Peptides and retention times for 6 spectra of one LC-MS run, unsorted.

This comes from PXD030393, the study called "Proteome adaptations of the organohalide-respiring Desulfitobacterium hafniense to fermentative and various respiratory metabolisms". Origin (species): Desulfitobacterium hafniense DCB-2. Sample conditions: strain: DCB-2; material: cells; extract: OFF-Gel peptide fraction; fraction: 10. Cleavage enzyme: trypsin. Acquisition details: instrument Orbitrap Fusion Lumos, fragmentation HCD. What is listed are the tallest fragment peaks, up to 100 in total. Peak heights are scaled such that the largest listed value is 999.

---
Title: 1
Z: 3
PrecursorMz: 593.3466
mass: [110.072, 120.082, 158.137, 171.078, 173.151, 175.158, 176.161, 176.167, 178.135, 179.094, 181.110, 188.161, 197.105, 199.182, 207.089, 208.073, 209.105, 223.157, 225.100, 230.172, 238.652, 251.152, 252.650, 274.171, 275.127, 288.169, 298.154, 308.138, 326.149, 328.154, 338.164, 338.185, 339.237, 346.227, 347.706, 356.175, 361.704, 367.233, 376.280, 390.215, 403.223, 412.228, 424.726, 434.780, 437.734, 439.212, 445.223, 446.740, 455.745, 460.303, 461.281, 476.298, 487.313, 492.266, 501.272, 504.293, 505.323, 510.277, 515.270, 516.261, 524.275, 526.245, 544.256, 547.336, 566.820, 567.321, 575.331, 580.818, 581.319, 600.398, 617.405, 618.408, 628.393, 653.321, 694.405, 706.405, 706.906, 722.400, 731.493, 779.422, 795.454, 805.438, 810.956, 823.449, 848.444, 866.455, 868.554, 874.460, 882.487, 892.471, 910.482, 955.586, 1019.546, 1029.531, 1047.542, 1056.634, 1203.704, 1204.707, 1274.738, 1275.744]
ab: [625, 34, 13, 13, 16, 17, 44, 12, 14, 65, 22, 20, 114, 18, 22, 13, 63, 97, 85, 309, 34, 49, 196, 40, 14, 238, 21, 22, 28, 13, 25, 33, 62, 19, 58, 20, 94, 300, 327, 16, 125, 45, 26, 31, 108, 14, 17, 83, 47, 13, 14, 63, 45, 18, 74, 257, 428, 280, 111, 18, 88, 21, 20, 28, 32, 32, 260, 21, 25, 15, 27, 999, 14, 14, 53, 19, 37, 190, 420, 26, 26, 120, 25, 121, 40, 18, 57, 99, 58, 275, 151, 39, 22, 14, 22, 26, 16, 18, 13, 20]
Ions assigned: 376.28: y1 +K[+229.1629], 505.32: y2 +E, 618.41: y3 +L, 731.49: y4 +I, 868.55: y5 +H, 434.78: y5²⁺, 955.59: y6 +S, 1056.63: y7 +T, 1203.70: y8 +F, 1274.74: y9 +A, 706.41: y10²⁺ +H, 367.23: b1 +[+229.1629]-H, 504.29: b2 +H, 252.65: b2²⁺, 575.33: b3 +A, 288.17: b3²⁺, 722.40: b4 +F, 361.70: b4²⁺, 823.45: b5 +T, 412.23: b5²⁺, 910.48: b6 +S, 455.75: b6²⁺, 1047.54: b7 +H, 524.28: b7²⁺, 580.82: b8²⁺ +I, 487.31: y2-H2O, 600.40: y3-H2O, 805.44: b5-H2O, 403.22: b5-H2O²⁺, 892.47: b6-H2O, 446.74: b6-H2O²⁺, 1029.53: b7-H2O, 515.27: b7-H2O²⁺, 339.24: a1, 476.30: a2, 547.34: a3, 694.41: a4, 795.45: a5, 882.49: a6, 1019.55: a7, 181.11: HA-CO internal, 197.11: SH-CO internal, 207.09: SH-H2O internal, 209.11: HA internal, 223.16: HI-CO internal, 225.10: SH internal, 251.15: HI internal, 308.14: TSH-H2O internal, 326.15: TSH internal, 338.19: SHI internal, 356.18: HAF internal, 110.07: immonium H, 120.08: immonium F, 230.17: whole tag, 581.32: b8²⁺ isotope, 1204.71: y8 isotope
Best match: [+229.1629]-HHAFTSHILEK[+229.1629] 99%
RT: 60.7 min

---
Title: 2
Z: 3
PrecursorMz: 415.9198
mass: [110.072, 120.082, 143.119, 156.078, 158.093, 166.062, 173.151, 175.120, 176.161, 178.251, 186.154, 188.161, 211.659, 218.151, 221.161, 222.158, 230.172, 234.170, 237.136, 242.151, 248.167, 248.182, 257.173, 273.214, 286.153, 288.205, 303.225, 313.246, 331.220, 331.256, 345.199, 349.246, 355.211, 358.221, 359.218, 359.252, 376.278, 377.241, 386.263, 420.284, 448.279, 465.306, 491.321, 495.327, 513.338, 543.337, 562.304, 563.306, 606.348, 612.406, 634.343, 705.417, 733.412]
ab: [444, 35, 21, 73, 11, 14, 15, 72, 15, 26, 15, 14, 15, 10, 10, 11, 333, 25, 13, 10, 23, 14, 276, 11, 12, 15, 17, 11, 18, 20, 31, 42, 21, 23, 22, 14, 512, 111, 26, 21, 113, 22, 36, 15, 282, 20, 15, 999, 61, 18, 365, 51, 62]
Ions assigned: 376.28: y1 +K[+229.1629], 513.34: y2 +H, 257.17: y2²⁺, 612.41: y3 +V, 377.24: b1 +[+229.1629]-F, 448.28: b2 +A, 563.31: b3 +D, 634.34: b4 +A, 733.41: b5 +V, 359.25: y1-NH3, 495.33: y2-H2O, 349.25: a1, 420.28: a2, 606.35: a4, 705.42: a5, 237.14: VH internal, 110.07: immonium H, 120.08: immonium F, 230.17: whole tag
Best match: [+229.1629]-FADAVHK[+229.1629] 99%
RT: 67.4 min

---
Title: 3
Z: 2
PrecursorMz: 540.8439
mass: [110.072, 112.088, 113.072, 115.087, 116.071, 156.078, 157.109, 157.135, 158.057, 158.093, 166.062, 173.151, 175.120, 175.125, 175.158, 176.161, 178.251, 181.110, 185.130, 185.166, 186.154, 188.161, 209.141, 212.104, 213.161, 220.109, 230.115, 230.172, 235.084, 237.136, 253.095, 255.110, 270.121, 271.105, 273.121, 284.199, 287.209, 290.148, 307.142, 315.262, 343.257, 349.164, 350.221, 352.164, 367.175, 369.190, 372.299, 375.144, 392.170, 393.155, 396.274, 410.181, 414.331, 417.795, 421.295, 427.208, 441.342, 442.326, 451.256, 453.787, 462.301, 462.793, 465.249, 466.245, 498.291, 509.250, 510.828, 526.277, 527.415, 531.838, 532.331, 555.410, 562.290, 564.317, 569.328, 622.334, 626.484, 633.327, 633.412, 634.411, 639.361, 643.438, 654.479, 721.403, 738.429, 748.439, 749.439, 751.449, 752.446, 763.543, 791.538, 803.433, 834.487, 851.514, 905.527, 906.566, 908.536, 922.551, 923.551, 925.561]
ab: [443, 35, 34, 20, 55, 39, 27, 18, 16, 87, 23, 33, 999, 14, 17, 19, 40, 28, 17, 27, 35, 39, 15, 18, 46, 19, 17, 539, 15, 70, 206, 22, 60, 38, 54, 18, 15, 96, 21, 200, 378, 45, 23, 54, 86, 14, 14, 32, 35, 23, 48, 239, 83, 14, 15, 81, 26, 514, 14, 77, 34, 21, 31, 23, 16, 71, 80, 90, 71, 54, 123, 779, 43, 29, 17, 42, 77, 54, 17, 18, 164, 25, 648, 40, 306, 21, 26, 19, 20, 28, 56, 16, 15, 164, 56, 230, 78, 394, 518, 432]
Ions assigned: 175.12: y1 +R, 290.15: y2 +D, 427.21: y3 +H, 526.28: y4 +V, 639.36: y5 +L, 738.43: y6 +V, 343.26: b1 +[+229.1629]-L, 442.33: b2 +V, 555.41: b3 +L, 654.48: b4 +V, 791.54: b5 +H, 396.27: b5²⁺, 906.57: b6 +D, 453.79: b6²⁺, 157.11: y1-H2O, 158.09: y1-NH3, 273.12: y2-NH3, 410.18: y3-NH3, 509.25: y4-NH3, 622.33: y5-NH3, 721.40: y6-NH3, 315.26: a1, 414.33: a2, 527.42: a3, 626.48: a4, 763.54: a5, 531.84: precursor-H2O²⁺, 532.33: precursor-NH3²⁺, 185.17: VL-CO internal, 209.14: VH-CO internal, 213.16: VL internal, 237.14: VH internal, 253.10: HD internal, 350.22: LVH internal, 352.16: VHD internal, 465.25: LVHD internal, 110.07: immonium H, 112.09: immonium R-NH3, 230.17: whole tag
Best match: [+229.1629]-LVLVHDR 99%
RT: 68.5 min

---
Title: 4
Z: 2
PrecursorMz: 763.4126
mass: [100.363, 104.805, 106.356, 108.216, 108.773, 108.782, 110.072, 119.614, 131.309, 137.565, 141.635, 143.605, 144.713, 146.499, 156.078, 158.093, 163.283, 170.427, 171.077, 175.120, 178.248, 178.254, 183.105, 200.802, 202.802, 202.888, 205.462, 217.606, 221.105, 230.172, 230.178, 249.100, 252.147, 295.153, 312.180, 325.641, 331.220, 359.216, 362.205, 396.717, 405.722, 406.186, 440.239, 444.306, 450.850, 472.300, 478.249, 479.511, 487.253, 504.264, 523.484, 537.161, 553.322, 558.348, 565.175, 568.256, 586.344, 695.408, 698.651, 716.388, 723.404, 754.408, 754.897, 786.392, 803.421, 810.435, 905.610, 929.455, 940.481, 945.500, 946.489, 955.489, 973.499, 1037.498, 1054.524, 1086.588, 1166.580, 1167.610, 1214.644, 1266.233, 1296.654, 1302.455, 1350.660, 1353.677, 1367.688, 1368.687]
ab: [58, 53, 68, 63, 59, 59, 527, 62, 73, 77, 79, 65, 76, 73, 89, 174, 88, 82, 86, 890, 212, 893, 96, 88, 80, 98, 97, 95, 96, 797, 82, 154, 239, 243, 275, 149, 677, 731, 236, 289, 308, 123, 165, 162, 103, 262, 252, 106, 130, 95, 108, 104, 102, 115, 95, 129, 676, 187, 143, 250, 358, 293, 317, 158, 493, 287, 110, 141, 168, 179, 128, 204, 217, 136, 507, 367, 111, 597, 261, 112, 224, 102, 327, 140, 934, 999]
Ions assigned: 175.12: y1 +R, 312.18: y2 +H, 440.24: y3 +Q, 553.32: y4 +L, 716.39: y5 +Y, 803.42: y6 +S, 940.48: y7 +H, 1054.52: y8 +N, 1167.61: y9 +I, 359.22: b1 +[+229.1629]-E, 472.30: b2 +I, 586.34: b3 +N, 723.40: b4 +H, 810.44: b5 +S, 405.72: b5²⁺, 973.50: b6 +Y, 487.25: b6²⁺, 1086.59: b7 +L, 1214.64: b8 +Q, 158.09: y1-NH3, 295.15: y2-NH3, 786.39: y6-NH3, 1037.50: y8-NH3, 396.72: b5-H2O²⁺, 955.49: b6-H2O, 478.25: b6-H2O²⁺, 331.22: a1, 444.31: a2, 558.35: a3, 695.41: a4, 945.50: a6, 754.41: precursor-H2O²⁺, 754.90: precursor-NH3²⁺, 110.07: immonium H, 230.17: whole tag
Best match: [+229.1629]-EINHSYLQHR 99%
RT: 50.8 min

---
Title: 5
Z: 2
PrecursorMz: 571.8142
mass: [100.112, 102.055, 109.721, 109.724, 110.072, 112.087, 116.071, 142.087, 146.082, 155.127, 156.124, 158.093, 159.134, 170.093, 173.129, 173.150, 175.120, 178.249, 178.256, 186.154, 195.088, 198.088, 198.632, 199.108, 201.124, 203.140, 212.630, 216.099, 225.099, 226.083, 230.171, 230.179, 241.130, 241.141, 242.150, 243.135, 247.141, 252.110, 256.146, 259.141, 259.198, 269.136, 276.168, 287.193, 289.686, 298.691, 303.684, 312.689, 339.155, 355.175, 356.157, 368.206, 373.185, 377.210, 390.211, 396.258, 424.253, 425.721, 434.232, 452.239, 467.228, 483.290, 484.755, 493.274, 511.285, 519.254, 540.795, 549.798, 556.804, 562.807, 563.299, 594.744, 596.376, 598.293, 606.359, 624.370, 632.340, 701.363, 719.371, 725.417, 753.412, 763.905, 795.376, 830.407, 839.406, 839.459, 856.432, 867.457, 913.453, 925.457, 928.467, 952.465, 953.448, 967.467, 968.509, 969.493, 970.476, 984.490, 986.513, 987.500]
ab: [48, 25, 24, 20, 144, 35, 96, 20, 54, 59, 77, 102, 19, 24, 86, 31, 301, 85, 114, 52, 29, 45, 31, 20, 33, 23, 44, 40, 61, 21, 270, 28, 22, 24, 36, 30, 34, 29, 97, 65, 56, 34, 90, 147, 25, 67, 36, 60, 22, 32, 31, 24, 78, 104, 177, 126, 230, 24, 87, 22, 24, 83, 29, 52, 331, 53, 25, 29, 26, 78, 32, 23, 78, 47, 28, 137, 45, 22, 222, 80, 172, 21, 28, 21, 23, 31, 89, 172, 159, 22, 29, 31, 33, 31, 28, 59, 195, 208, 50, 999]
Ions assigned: 175.12: y1 +R, 276.17: y2 +T, 390.21: y3 +N, 519.25: y4 +E, 632.34: y5 +L, 719.37: y6 +S, 856.43: y7 +H, 287.19: b1 +[+229.1629]-G, 424.25: b2 +H, 511.29: b3 +S, 624.37: b4 +L, 312.69: b4²⁺, 753.41: b5 +E, 377.21: b5²⁺, 867.46: b6 +N, 434.23: b6²⁺, 968.51: b7 +T, 484.76: b7²⁺, 158.09: y1-NH3, 259.14: y2-NH3, 373.19: y3-NH3, 701.36: y6-H2O, 839.41: y7-NH3, 493.27: b3-H2O, 606.36: b4-H2O, 303.68: b4-H2O²⁺, 368.21: b5-H2O²⁺, 425.72: b6-NH3²⁺, 259.20: a1, 396.26: a2, 483.29: a3, 596.38: a4, 725.42: a5, 839.46: a6, 562.81: precursor-H2O²⁺, 563.30: precursor-NH3²⁺, 173.13: SL-CO internal, 198.09: NT-H2O internal, 201.12: SL internal, 216.10: NT internal, 225.10: HS internal, 243.14: LE internal, 467.23: HSLE internal, 102.06: immonium E, 110.07: immonium H, 112.09: immonium R-NH3, 230.17: whole tag
Best match: [+229.1629]-GHSLENTR 99%
RT: 37.5 min

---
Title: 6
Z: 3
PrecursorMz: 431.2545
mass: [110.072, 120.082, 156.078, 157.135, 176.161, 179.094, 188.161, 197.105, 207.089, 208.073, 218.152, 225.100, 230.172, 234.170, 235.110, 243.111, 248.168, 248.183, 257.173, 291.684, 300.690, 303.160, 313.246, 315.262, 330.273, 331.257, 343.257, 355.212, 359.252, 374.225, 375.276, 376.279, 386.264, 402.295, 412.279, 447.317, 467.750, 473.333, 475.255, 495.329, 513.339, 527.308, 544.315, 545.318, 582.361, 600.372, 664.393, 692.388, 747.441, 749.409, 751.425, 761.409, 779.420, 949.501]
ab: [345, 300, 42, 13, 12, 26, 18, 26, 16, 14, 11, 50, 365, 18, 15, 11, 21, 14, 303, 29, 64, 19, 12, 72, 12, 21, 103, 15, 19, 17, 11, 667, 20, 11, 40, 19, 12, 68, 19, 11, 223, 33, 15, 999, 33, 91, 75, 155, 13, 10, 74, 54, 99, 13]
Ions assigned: 376.28: y1 +K[+229.1629], 513.34: y2 +H, 257.17: y2²⁺, 600.37: y3 +S, 300.69: y3²⁺, 747.44: y4 +F, 374.23: y4²⁺, 949.50: y6 +SD, 475.26: y6²⁺, 343.26: b1 +[+229.1629]-I, 545.32: b3 +SD, 692.39: b4 +F, 779.42: b5 +S, 359.25: y1-NH3, 495.33: y2-H2O, 582.36: y3-H2O, 291.68: y3-H2O²⁺, 412.28: b2-H2O, 527.31: b3-H2O, 761.41: b5-H2O, 315.26: a1, 402.30: a2, 664.39: a4, 751.43: a5, 197.11: SH-CO internal, 207.09: SH-H2O internal, 225.10: SH internal, 235.11: FS internal, 110.07: immonium H, 120.08: immonium F, 230.17: whole tag
Best match: [+229.1629]-ISDFSHK[+229.1629] 99%
RT: 68.8 min